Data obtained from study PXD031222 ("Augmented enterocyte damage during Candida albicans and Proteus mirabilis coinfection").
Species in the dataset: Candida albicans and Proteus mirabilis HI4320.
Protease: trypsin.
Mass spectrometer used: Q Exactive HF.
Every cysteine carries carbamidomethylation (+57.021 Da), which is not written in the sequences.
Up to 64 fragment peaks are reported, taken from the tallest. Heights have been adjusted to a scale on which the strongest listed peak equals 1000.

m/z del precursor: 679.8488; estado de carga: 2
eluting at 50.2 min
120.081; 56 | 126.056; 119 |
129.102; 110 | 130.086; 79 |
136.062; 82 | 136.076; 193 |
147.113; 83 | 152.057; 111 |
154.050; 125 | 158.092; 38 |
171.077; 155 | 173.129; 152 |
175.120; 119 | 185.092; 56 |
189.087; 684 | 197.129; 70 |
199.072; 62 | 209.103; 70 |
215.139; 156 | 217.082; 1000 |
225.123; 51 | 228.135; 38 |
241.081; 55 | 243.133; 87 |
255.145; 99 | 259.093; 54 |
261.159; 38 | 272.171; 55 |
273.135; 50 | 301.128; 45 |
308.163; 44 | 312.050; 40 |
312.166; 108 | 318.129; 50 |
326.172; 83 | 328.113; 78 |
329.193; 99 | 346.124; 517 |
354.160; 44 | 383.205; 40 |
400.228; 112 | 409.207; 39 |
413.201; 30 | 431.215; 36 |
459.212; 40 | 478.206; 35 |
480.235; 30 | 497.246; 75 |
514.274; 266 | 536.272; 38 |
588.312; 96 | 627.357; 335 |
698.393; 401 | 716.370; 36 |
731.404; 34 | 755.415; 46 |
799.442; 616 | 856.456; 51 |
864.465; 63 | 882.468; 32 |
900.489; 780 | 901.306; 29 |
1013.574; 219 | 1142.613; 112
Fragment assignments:
  158.092 y1-NH3
  175.120 y1
  189.087 a2
  197.129 int. LT-H2O
  199.072 b2-H2O
  215.139 int. LT
  217.082 b2
  225.123 int. EL-H2O
  228.135 int. IN
  241.081 int. EE-H2O
  243.133 int. EL
  255.145 y2-NH3
  259.093 int. EE
  272.171 y2
  312.166 y3-NH3
  318.129 a3
  328.113 b3-H2O
  329.193 y3
  346.124 b3
  383.205 y4-NH3
  400.228 y4
  431.215 a4
  459.212 b4
  497.246 y5-NH3
  514.274 y5
  627.357 y6
  698.393 y7
  799.442 y8
  900.489 y9
  1013.574 y10
  1142.613 y11
Candidate peptides:
1) SEELTTAINAGPR, probability 99%
PTMs: none | Formula: C56H95N17O22 | Backbone bonds with an ion: 11 of 12 | Order not fixed by the main ion series: S1-E2